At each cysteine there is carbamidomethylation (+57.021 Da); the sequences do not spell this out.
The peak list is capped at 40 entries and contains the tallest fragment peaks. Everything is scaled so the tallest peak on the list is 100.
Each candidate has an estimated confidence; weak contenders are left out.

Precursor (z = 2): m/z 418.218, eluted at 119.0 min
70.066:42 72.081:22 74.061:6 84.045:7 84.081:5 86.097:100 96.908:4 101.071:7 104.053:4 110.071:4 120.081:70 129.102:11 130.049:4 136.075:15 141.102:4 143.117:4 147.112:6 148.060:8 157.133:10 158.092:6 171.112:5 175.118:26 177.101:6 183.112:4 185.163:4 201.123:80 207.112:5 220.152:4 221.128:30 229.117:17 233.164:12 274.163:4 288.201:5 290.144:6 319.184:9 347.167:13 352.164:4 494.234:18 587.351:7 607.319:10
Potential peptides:
#1 DILFGDR	80%
#2 DLIFGDR	15%
The I/L forms fit the peaks equally well.
Fragment matches (first sequence):
m/z 86.097: L/I immonium
m/z 120.081: F immonium
m/z 158.092: y1-17
m/z 175.118: y1
m/z 201.123: a2
m/z 229.117: b2
m/z 290.144: y2
m/z 347.167: y3
m/z 494.234: y4
m/z 607.319: y5

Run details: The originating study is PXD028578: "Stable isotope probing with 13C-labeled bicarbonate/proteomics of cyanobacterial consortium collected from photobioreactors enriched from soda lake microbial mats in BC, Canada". The enzyme used for digestion was trypsin. Measured on Q Exactive (HCD).